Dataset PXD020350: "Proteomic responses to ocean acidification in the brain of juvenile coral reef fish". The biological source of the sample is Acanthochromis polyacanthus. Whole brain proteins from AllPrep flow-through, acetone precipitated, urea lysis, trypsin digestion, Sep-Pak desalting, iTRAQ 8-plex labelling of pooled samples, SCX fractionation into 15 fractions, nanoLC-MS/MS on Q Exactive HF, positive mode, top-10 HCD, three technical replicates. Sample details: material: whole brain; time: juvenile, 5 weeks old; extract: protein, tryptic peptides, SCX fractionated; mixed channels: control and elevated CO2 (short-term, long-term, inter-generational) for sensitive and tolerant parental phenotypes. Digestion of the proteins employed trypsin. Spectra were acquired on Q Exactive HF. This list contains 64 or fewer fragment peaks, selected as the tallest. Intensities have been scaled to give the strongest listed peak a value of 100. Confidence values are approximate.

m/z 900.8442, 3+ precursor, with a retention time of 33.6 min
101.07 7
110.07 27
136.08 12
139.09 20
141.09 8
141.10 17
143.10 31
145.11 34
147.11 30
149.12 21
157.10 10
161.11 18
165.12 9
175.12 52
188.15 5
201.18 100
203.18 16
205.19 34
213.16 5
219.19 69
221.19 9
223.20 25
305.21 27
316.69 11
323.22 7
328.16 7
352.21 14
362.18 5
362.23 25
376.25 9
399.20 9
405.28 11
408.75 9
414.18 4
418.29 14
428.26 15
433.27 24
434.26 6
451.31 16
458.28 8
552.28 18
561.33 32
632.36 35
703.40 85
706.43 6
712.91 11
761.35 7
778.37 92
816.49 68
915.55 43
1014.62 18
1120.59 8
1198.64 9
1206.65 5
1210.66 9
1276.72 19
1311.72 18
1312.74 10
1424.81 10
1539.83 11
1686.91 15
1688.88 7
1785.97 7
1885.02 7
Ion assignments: 101.07 [imm. Q], 175.12 [y1], 213.16 [IV internal], 305.21 [whole tag], 362.23 [b1], 405.28 [a2], 433.27 [b2], 552.28 [y4], 561.33 [b3], 632.36 [b4], 703.40 [b5], 712.91 [y9^2], 761.35 [y6-NH3], 778.37 [y6], 816.49 [b6], 915.55 [b7], 1014.62 [b8], 1210.66 [y7], 1276.72 [b10], 1311.72 [y8], 1424.81 [y9], 1539.83 [y10], 1686.91 [y11], 1785.97 [y12], 1885.02 [y13]
Candidate peptides:
1. (itraq8)-GAQAAIVVFDITK(itraq8)PETFER [99%]
Monoisotopic mass: 2699.5108 Da | Precursor error: -0.0 ppm | Matched intensity: 49% | Cleavages seen: 15 of 18 | Precursor neutral mass: 2699.511 Da